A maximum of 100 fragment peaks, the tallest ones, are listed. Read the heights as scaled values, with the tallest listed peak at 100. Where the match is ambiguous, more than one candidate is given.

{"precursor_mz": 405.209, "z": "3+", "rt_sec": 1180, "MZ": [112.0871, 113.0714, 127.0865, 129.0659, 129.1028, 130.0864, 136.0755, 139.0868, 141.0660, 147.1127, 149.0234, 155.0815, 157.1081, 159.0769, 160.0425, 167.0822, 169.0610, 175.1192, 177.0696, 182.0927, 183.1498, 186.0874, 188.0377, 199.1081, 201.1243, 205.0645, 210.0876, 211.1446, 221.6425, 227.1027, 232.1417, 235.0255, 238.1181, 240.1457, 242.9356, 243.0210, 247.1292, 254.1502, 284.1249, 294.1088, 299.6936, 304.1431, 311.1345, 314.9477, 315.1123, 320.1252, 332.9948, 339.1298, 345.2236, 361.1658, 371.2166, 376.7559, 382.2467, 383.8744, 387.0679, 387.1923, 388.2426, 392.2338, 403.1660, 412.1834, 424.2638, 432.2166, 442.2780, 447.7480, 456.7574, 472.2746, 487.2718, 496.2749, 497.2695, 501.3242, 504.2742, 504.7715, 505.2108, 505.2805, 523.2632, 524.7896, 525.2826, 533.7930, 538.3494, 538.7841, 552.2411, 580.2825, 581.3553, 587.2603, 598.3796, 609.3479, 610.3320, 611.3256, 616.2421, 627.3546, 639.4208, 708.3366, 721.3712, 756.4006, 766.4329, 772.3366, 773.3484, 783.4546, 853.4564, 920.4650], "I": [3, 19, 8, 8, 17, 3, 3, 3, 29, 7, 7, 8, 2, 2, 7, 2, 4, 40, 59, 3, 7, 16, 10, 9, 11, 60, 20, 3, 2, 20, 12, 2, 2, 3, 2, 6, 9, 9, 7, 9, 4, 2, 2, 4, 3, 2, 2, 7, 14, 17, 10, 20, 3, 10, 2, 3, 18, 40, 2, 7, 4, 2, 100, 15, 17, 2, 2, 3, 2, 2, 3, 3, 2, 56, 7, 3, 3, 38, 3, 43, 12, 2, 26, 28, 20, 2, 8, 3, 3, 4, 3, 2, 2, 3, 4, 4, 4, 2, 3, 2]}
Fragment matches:
112.0871 imm(R-NH3)
141.0660 b2-CH4SO
157.1081 y1-H2O
175.1192 y1
177.0696 a2
205.0645 b2
238.1181 b3-CH4SO
284.1249 internal-GPE
299.6936 y5(2+)
371.2166 y3-NH3
383.8744 precursor-CH4SO(3+)
388.2426 y3
392.2338 y7(2+)
412.1834 internal-PEGQ
447.7480 y8-H2O(2+)
456.7574 y8(2+)
496.2749 y9-H2O(2+)
501.3242 y4
505.2805 y9(2+)
524.7896 y10-H2O(2+)
525.2826 y10-NH3(2+)
533.7930 y10(2+)
552.2411 b6-CH4SO
581.3553 y5-NH3
598.3796 y5
616.2421 b6
766.4329 y7-NH3
783.4546 y7
Top hit: M[Oxidation]GPEGQPLGRR
Estimated confidence: 99%
Modified residues: oxidation on M1
Molecular formula: C49H84N18O16S
Species: Homo sapiens
Measured neutral mass: 1212.605 Da
Order not shown by the fragments: G5-Q6, G9-R10

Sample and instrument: This sample is of Homo sapiens origin. The method of fragmentation was HCD.